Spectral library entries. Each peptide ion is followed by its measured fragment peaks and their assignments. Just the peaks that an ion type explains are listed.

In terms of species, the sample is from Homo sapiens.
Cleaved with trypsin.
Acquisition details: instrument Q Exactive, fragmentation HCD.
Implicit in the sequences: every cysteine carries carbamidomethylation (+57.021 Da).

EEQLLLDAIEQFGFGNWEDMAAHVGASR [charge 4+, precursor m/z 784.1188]
[
1) (120.080,9999) = imm F
2) (852.878,9149) = y16++
3) (750.834,4670) = y14++
4) (926.415,4462) = y17++
5) (369.139,4458) = b3-H2O
6) (390.208,3513) = y4
7) (912.467,3027) = b8
8) (482.222,2473) = b4-H2O
9) (387.149,2461) = b3
10) (613.314,2060) = b5
11) (1143.516,2037) = y11
12) (240.097,2036) = EQ-H2O internal
13) (824.866,2036) = y15++ 13C
14) (899.452,1953) = y9
15) (159.092,1920) = imm W
16) (489.274,1902) = y5
17) (258.106,1858) = EQ internal
18) (768.405,1776) = y8
19) (841.403,1769) = y23+++ 13C
20) (990.435,1752) = y18++
21) (824.370,1736) = y15++
22) (595.309,1731) = b5-H2O
23) (697.373,1712) = y7
24) (626.334,1677) = y6
25) (1014.472,1560) = y10
26) (129.066,1449) = GA internal
27) (726.400,1413) = b6
28) (110.071,1324) = imm H
29) (1054.965,1291) = y19++
30) (241.082,1285) = b2-H2O
31) (300.155,1181) = LDA internal
32) (722.320,1133) = y13++
33) (177.102,1053) = FG-CO internal
34) (500.233,1036) = b4
35) (618.281,1035) = y17+++ 13C
36) (175.118,997) = y1
37) (1025.546,979) = b9
38) (660.966,964) = y18+++ 13C
39) (205.096,954) = FG internal
40) (981.914,885) = y18-NH3++
41) (665.305,878) = y12++
42) (1282.628,873) = b11
43) (229.117,796) = LD internal
44) (429.194,776) = DAIE internal
45) (1046.453,722) = y19-NH3++
46) (660.631,716) = y18+++
47) (617.942,715) = y17+++
48) (894.456,691) = b8-H2O
49) (841.065,675) = y23+++
50) (507.744,664) = y10++
51) (371.193,661) = EQL internal
52) (342.203,655) = LLD internal
53) (703.642,626) = y19+++
54) (981.441,573) = y18-H2O++
55) (549.916,565) = y15+++
56) (572.263,537) = y11++
57) (243.133,533) = IE internal
58) (1125.497,515) = y11-H2O
59) (199.180,498) = LL-CO internal
60) (1329.607,493) = y12
61) (262.151,483) = y2
62) (413.236,473) = LLDA internal
63) (742.326,462) = y14-NH3++
64) (563.251,439) = y11-H2O++
65) (708.396,418) = b6-H2O
66) (227.174,417) = LL internal
]
Match probability: 98%

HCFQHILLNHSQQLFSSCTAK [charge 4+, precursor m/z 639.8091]
[
1) (110.071,9999) = imm H
2) (641.826,2053) = b10-H2O++
3) (129.102,2014) = y1-H2O
4) (120.080,1734) = imm F
5) (355.644,1412) = b5++
6) (147.112,1323) = y1
7) (573.220,1112) = b4
8) (130.086,1069) = y1-NH3
9) (800.356,1038) = y7
10) (710.275,915) = b5
11) (298.096,905) = b2
12) (653.289,862) = y6
13) (412.184,782) = b6++
14) (133.043,774) = imm C(cam)
15) (548.599,704) = b13+++
16) (635.804,700) = prec-NH3++++ 13C
17) (867.433,641) = y15++
18) (635.552,552) = prec-NH3++++
19) (251.149,457) = HI internal
20) (822.398,450) = b13++
21) (913.443,439) = y8
22) (566.254,412) = y5
23) (468.728,405) = b7++
24) (823.369,400) = b6
25) (635.320,363) = b15+++
26) (586.296,328) = b14+++
27) (694.342,314) = b11++
28) (427.150,312) = b3-H2O
29) (218.150,303) = y2
30) (582.292,296) = b9++
31) (878.946,295) = b14++
32) (445.164,274) = b3
33) (463.234,270) = b11+++
34) (319.197,256) = y3
35) (1041.507,255) = y9
36) (758.364,236) = b12++
37) (201.123,229) = y2-NH3
38) (545.226,225) = a4
]
Match probability: 99%

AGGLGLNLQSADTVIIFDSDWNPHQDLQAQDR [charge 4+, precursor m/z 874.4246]
[
1) (986.427,9999) = y16++
2) (175.118,6316) = y1
3) (1207.578,6185) = y10
4) (120.080,6048) = imm F
5) (1042.974,6035) = y17++
6) (1374.634,5449) = b26-NH3++
7) (912.898,5158) = y15++
8) (1099.521,3969) = y18++
9) (110.071,3832) = imm H
10) (143.117,3669) = GL-CO internal
11) (604.294,3167) = y10++
12) (855.382,3158) = y14++
13) (159.091,3056) = imm W
14) (1297.671,2595) = b14
15) (973.471,2552) = y8
16) (845.411,2309) = y7
17) (730.383,2244) = y6
18) (199.180,2190) = II-CO internal
19) (235.119,2134) = PH internal
20) (1198.600,1936) = b13
21) (754.352,1873) = y12++
22) (1180.595,1773) = b13-H2O
23) (1410.750,1679) = b15
24) (555.768,1669) = y9++
25) (1110.528,1258) = y9
26) (227.175,1245) = II internal
27) (489.239,1239) = y4
28) (661.308,1195) = y11++
29) (201.123,1192) = TV internal
30) (356.192,1109) = b5
31) (591.292,1050) = PHQDL internal
32) (186.087,1048) = b3
33) (1279.659,1047) = b14-H2O
34) (228.134,1034) = LN internal
35) (171.112,1031) = GL internal
36) (824.469,1028) = b9
37) (977.915,1002) = y16-NH3++
38) (811.870,998) = y13++
39) (1034.456,987) = y17-NH3++
40) (469.282,960) = b6
41) (617.293,950) = y5
42) (695.654,939) = y17+++
43) (977.434,917) = y16-H2O++
44) (733.347,891) = y18+++
45) (441.281,882) = a6
46) (1321.627,853) = y11
47) (376.189,826) = IFD internal
48) (1097.573,826) = b12
49) (956.432,815) = y8-NH3
]
Match probability: 99%

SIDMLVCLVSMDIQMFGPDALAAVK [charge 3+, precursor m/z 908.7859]
[
1) (841.476,9999) = y9
2) (988.540,7670) = y10
3) (120.080,6547) = imm F
4) (316.149,6161) = b3
5) (173.128,5522) = a2
6) (784.454,3706) = y8
7) (201.123,3598) = b2
8) (147.112,3567) = y1
9) (1119.582,3527) = y11
10) (373.191,2756) = LVC internal
11) (659.348,2654) = b6
12) (1031.522,2632) = b9
13) (447.188,2529) = b4
14) (130.086,2447) = y1-NH3
15) (334.106,2417) = SMD internal
16) (247.074,2229) = DM internal
17) (560.277,2225) = b5
18) (388.256,2009) = y4
19) (213.086,1990) = PD internal
20) (246.126,1872) = CL-CO internal
21) (129.101,1859) = y1-H2O
22) (219.079,1811) = SM internal
23) (819.374,1651) = b7
24) (932.457,1638) = b8
25) (392.731,1595) = y8++
26) (641.332,1526) = b6-H2O
27) (284.124,1504) = PDA internal
28) (542.263,1500) = b5-H2O
29) (429.179,1493) = b4-H2O
30) (360.158,1459) = IDM internal
31) (274.121,1438) = CL internal
32) (1033.522,1420) = y19++
33) (847.919,1365) = y16++ 13C
34) (624.323,1266) = y12++
35) (317.218,1256) = y3
36) (246.181,1227) = y2
37) (1247.639,1197) = y12
38) (270.108,1171) = GPD internal
39) (260.106,1121) = VC internal
40) (242.150,1091) = IQ internal
41) (229.117,1070) = ID internal
42) (133.043,1065) = imm C(cam)
43) (1364.608,1035) = b12
44) (341.143,1015) = GPDA internal
45) (419.194,993) = a4
46) (191.084,911) = SM-CO internal
47) (572.377,909) = y6
48) (1231.616,905) = y12-NH3 13C
49) (847.414,896) = y16++
50) (185.091,892) = PD-CO internal
51) (501.340,879) = y5
52) (532.275,855) = a5
53) (459.225,795) = DMLV internal
54) (1118.540,793) = b10
55) (1230.619,788) = y12-NH3
56) (1013.515,769) = b9-H2O
57) (185.126,742) = AL internal
58) (914.440,738) = b8-H2O
59) (183.113,736) = b2-H2O
60) (357.176,732) = DIQ internal
61) (460.222,727) = CLVS internal
62) (801.356,727) = b7-H2O
63) (155.081,712) = GP internal
64) (397.209,693) = PDAL internal
65) (896.944,680) = y17++
66) (1605.755,664) = b14
]
Match probability: 99%

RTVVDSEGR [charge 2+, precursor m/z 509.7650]
[
1) (175.118,9999) = y1
2) (448.214,8408) = y4
3) (232.138,8275) = y2
4) (158.091,5897) = y1-NH3
5) (501.257,5861) = prec-NH3++
6) (112.086,5816) = imm R-NH3
7) (862.423,2363) = y8
8) (215.114,2357) = y2-NH3
9) (554.295,2339) = b5-NH3
10) (662.309,2254) = y6
11) (787.393,2046) = b7
12) (157.109,1776) = y1-H2O
13) (241.129,1404) = b2-NH3
14) (357.225,1397) = b3
15) (844.404,1348) = b8
]
Match probability: 99%